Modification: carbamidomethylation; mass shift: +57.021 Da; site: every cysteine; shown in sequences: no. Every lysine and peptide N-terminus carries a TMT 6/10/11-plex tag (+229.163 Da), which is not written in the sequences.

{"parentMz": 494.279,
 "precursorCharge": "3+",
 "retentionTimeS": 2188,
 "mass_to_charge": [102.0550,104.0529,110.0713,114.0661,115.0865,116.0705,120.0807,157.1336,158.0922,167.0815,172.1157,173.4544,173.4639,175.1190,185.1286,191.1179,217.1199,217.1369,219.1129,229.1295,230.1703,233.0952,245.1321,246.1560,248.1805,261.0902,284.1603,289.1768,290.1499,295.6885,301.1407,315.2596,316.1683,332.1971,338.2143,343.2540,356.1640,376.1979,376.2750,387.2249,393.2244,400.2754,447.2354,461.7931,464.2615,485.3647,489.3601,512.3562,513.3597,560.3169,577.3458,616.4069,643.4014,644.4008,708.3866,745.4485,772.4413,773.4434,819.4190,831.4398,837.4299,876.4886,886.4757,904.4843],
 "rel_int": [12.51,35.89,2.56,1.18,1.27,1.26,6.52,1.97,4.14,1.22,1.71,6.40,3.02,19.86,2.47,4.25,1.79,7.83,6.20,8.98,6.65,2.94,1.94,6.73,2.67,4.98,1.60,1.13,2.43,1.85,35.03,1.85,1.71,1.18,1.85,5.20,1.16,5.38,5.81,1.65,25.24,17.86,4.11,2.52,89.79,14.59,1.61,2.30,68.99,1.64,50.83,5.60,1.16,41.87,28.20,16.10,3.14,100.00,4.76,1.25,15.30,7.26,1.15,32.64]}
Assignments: 175.12 y1 | 246.16 y2 | 393.22 y3 | 464.26 y4 | 577.35 y5 | 289.18 y5 2+ | 708.39 y6 | 837.43 y7 | 343.25 b1 | 400.28 b2 | 513.36 b3 | 644.40 b4 | 773.44 b5 | 904.48 b6 | 158.09 y1-NH3 | 229.13 y2-NH3 | 376.20 y3-NH3 | 447.24 y4-NH3 | 560.32 y5-NH3 | 819.42 y7-H2O | 886.48 b6-H2O | 315.26 a1 | 485.36 a3 | 616.41 a4 | 745.45 a5 | 876.49 a6 | 157.13 internal IA-CO | 185.13 internal IA | 191.12 internal AF-CO | 217.14 internal LM-CO | 219.11 internal AF | 233.10 internal ME-CO | 245.13 internal LM | 261.09 internal ME | 290.15 internal AFA | 316.17 internal MIA | 332.20 internal IAF | 102.06 Imm-E | 104.05 Imm-M | 120.08 Imm-F | 230.17 tag ion
Candidate: LGLMEMIAFAR - secure, 99%
PTMs: only the fixed ones
Molecular formula: C64[13C]4H114N15[15N]O16S2
Theoretical neutral mass: 1479.8145 Da
Share of listed intensity explained: 89%
Bond coverage: 10 of 10
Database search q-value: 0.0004
From protein: Glycerol-3-phosphate dehydrogenase 1-like protein (GPD1L, Q8N335)
Position in protein: 232-242
Protein's organism: Homo sapiens
Precursor neutral mass: 1479.815 Da
Order taken from the database: none

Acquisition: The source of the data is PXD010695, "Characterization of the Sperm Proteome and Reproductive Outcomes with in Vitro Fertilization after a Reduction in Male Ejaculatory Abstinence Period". Source organism: Homo sapiens. Experimental condition: material: sperm from semen; clinical group: normal. Digest: trypsin. Data were collected with HCD fragmentation on Orbitrap Fusion.